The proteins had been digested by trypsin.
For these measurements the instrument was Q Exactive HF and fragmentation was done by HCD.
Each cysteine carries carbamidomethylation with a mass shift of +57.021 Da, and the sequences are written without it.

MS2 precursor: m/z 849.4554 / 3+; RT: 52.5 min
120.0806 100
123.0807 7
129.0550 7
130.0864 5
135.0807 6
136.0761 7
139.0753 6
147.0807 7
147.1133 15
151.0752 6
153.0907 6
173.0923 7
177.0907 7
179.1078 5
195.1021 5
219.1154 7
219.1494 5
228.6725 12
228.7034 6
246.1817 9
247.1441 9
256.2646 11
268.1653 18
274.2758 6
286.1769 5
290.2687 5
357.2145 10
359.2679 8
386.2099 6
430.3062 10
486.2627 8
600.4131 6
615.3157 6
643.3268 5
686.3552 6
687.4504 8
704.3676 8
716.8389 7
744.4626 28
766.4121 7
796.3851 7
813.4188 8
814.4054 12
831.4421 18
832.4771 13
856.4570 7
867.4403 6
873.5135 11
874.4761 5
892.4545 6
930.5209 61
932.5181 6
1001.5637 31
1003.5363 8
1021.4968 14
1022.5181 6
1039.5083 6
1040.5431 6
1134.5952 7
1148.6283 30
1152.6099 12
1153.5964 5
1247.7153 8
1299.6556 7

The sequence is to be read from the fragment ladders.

Precursor m/z 849.4554, charge 3+, neutral mass 2545.344 Da.

y ions read from the C-terminal end; the starting point is water plus a proton (19.018):
y1 147.1133: +128.0955 = K
y2 246.1817: +99.0684 = V
y3 359.2679: +113.0862 = L/I
y4 430.3062: +71.0383 = A
y6 600.4131: +170.1069 = a gap consistent with A + V, or G + L/I
y7 687.4504: +87.0373 = S
y8 744.4626: +57.0122 = G
y9 873.5135: +129.0509 = E
y10 930.5209: +57.0074 = G
y11 1001.5637: +71.0428 = A
y12 1148.6283: +147.0646 = F
y13 1247.7153: +99.0870 = V
The gap from the last y ion to the whole peptide (MH+) is 1298.64, which corresponds to a stretch of undetermined residues

b-ion series, N-terminus onward, starting at 1.007 (a proton):
b2 173.0923: +172.0850 = a gap consistent with A + T
b3 286.1769: +113.0846 = L/I
b4 357.2145: +71.0376 = A
b5 486.2627: +129.0482 = E
b7 704.3676: +218.1049 = a gap consistent with A + F
b9 892.4545: +188.0869 = a gap consistent with S + T
b10 1039.5083: +147.0538 = F
b11 1152.6099: +113.1016 = L/I

The complement of y 1247.7153 lies 147.03 from b 1152.6099: F

What the steps support is [gap 172.0850]LAE[gap 218.1049][gap 188.0869]FLFVFAGEGS[gap 170.1069]ALVK; they leave the rest open. L stands for leucine or isoleucine, which have the same mass.

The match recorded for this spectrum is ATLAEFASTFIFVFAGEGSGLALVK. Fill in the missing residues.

172.0850: AT, 172.085 by calculation
218.1049: FA, 218.106 by calculation
188.0869: ST, 188.080 by calculation
170.1069: GL, 170.106 by calculation
Total: 2545.347 Da calculated, 2545.344 Da from the precursor.

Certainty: almost certain, 99%
Assignments: y1 at 147.1133 | y2 at 246.1817 | y3 at 359.2679 | y4 at 430.3062 | y6 at 600.4131 | y7 at 687.4504 | y8 at 744.4626 | y9 at 873.5135 | y10 at 930.5209 | y11 at 1001.5637 | y12 at 1148.6283 | y13 at 1247.7153 | b2 at 173.0923 | b3 at 286.1769 | b4 at 357.2145 | b5 at 486.2627 | b7 at 704.3676 | b9 at 892.4545 | b10 at 1039.5083 | b11 at 1152.6099 | b12 at 1299.6556 | y1-NH3 at 130.0864 | b3-H2O at 268.1653 | b6-H2O at 615.3157 | b7-H2O at 686.3552 | b10-H2O at 1021.4968 | b11-H2O at 1134.5952 | int. FA at 219.1154 | int. FV-CO at 219.1494 | int. FV at 247.1441 | imm(F) at 120.0806